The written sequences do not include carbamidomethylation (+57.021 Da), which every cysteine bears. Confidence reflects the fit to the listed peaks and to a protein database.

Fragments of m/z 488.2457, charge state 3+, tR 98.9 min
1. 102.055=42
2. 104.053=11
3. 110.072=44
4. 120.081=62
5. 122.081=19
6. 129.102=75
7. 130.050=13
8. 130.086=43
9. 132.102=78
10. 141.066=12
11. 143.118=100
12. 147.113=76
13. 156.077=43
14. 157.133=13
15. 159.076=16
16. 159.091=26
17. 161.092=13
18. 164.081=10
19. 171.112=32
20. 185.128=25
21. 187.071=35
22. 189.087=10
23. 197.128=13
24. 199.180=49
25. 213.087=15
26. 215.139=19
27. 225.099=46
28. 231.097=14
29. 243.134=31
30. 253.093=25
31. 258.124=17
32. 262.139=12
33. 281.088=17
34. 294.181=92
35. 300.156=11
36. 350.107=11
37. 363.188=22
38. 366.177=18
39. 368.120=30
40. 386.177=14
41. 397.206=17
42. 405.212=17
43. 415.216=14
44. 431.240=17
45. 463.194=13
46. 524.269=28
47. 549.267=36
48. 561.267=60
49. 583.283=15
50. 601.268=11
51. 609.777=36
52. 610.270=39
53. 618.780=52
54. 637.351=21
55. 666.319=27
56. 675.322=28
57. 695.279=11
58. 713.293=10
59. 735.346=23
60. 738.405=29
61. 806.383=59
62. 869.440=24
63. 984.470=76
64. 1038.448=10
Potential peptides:
1. ILN[Deamidated]HDMTLTEFK - 99%
PTMs: deamidation on N3 | Elemental formula: C65H103N15O21S | Monoisotopic mass: 1461.7174 Da | Error: -1.4 ppm | Explained intensity: 58% | Taxon: Homo sapiens | Precursor neutral mass: 1461.715 Da | Stretches of unproven order: T9-E10
Assignments: 102.06 -> imm E; 104.05 -> imm M; 110.07 -> imm H; 120.08 -> imm F; 129.10 -> y1-H2O; 130.09 -> y1-NH3; 147.11 -> y1; 197.13 -> int. TL-H2O; 199.18 -> a2; 213.09 -> int. TE-H2O; 215.14 -> int. TL; 225.10 -> int. N[Deamidated]H-CO; 231.10 -> int. TE; 253.09 -> int. N[Deamidated]H; 294.18 -> y2; 366.18 -> int. LN[Deamidated]H; 368.12 -> int. N[Deamidated]HD; 405.21 -> y3-H2O; 524.27 -> y4; 561.27 -> y9++; 609.78 -> y10-H2O++; 610.27 -> y10-NH3++; 618.78 -> y10++; 637.35 -> y5; 666.32 -> y11-H2O++; 675.32 -> y11++; 738.41 -> y6; 869.44 -> y7; 984.47 -> y8

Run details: The sample originates from Homo sapiens. Sample conditions: method: Q Exactive, LC-MS/MS. The proteins underwent trypsin digestion. Fragmented by HCD.